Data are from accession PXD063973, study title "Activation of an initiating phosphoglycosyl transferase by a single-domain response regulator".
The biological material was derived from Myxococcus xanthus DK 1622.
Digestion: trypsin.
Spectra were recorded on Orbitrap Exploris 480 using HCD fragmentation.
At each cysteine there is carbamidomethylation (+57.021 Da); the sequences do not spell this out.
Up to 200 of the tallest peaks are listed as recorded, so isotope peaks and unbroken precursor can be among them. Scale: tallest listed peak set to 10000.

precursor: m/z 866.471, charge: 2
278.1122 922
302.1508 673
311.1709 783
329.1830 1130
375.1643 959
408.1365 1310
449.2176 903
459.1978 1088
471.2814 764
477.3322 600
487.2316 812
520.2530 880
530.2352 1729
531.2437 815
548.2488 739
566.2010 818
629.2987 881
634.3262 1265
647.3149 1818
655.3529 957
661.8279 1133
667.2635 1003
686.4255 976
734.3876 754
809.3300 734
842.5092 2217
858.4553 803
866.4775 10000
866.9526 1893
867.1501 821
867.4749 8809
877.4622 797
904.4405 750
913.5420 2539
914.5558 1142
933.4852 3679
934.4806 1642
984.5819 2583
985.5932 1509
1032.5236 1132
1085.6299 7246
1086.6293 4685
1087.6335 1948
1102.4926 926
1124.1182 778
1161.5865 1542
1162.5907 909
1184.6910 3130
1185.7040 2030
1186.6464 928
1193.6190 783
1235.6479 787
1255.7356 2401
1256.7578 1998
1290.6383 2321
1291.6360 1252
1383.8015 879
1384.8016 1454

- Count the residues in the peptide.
  Residues: 19.

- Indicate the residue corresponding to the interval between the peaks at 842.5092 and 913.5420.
  The gap equals 71.0328 and corresponds to alanine (A), which has a residue mass of 71.0371.

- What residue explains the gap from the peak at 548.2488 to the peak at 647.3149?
  The two peaks differ by 99.0661; this matches valine (V), residue mass 99.0684.

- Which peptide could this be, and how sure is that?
  GYGAGAAVTAAGVLADVLR, almost certain, 99%

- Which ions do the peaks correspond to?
  278.1122 b3, 459.1978 b6-18, 520.2530 a7, 530.2352 b7-18, 531.2437 b7-18 M+1, 548.2488 b7, 629.2987 b8-18, 647.3149 b8, 686.4255 y6, 842.5092 y8, 866.4775 prec(2+), 913.5420 y9, 984.5819 y10, 985.5932 y10 M+1, 1085.6299 y11, 1086.6293 y11 M+1, 1087.6335 y11 M+2, 1184.6910 y12, 1185.7040 y12 M+1, 1255.7356 y13, 1383.8015 y15, 1384.8016 y15 M+1
Probably mixed in: GGITLEEVGEIMNLTR (2+, m/z 866.45): 329.1830 b4, 933.4852 y8, 1161.5865 y10, 1290.6383 y11